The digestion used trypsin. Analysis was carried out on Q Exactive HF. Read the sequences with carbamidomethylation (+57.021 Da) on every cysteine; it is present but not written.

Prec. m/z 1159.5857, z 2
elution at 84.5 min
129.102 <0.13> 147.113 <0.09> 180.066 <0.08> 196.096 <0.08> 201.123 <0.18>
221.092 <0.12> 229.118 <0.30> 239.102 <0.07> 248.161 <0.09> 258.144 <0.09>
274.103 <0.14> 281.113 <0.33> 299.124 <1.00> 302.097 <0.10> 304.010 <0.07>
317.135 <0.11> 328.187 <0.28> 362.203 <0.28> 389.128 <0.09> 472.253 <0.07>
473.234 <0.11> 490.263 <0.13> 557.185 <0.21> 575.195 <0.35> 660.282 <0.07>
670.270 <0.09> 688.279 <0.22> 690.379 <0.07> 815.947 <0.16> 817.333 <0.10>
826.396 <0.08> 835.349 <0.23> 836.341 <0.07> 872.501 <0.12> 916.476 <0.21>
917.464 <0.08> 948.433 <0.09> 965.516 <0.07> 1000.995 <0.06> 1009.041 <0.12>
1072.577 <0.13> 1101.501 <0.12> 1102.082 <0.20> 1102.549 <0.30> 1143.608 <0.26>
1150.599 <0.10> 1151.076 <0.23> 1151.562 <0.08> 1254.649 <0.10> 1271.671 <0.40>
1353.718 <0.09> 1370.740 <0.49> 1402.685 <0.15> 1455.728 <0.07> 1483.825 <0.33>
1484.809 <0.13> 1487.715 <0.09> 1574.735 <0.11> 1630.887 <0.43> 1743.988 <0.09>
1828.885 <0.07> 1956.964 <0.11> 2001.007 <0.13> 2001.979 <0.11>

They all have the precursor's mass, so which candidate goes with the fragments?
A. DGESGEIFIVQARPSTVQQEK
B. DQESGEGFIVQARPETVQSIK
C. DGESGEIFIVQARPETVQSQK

Option: C; peptide: DGESGEIFIVQARPETVQSQK.

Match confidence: high, 99%
Assignments:
129.102: y1-H2O
147.113: y1
201.123: int(TV)
258.144: y2-NH3
274.103: a3
302.097: b3
362.203: y3
389.128: b4
472.253: y4-H2O
473.234: y4-NH3
490.263: y4
557.185: b6-H2O
575.195: b6
660.282: a7
670.270: b7-H2O
688.279: b7
690.379: y6
815.947: y14++
817.333: b8-H2O
835.349: b8
872.501: y15++
916.476: y8
948.433: b9
965.516: y17++
1009.041: y18++
1072.577: y9
1102.082: y20++
1143.608: y10
1151.076: precursor-NH3++
1254.649: y11-NH3
1271.671: y11
1353.718: y12-NH3
1370.740: y12
1402.685: b13
1483.825: y13
1630.887: y14
1743.988: y15
1956.964: b18